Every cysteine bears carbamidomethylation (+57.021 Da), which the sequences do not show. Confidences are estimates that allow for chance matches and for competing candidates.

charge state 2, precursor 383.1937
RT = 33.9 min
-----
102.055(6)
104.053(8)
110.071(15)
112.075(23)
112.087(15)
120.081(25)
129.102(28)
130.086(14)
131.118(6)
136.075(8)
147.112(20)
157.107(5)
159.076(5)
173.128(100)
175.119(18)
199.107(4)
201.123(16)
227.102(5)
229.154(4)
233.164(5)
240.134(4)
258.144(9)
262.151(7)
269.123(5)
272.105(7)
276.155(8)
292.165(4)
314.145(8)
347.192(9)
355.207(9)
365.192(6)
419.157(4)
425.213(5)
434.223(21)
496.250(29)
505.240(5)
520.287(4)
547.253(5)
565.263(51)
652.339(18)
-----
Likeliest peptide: SLMSAEK (firm)
Mods: none | Share of listed intensity explained: 56% | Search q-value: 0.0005 | Precursor neutral mass: 764.373 Da
Fragment matches: 102.055 -> immonium E, 104.053 -> immonium M, 129.102 -> y1-H2O+, 130.086 -> y1-NH3+, 147.112 -> y1+, 159.076 -> internal SA, 173.128 -> a2+, 201.123 -> b2+, 258.144 -> y2-H2O+, 276.155 -> y2+, 347.192 -> y3+, 419.157 -> internal MSAE, 434.223 -> y4+, 547.253 -> y5-H2O+, 565.263 -> y5+

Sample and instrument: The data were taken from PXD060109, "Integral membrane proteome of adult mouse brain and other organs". Sample origin: Mus musculus. Conditions of this sample: genotype: wild type; material: spleen; extract: integral membrane fraction (carbonate-extracted); time: adult. Proteins were proteolysed with trypsin.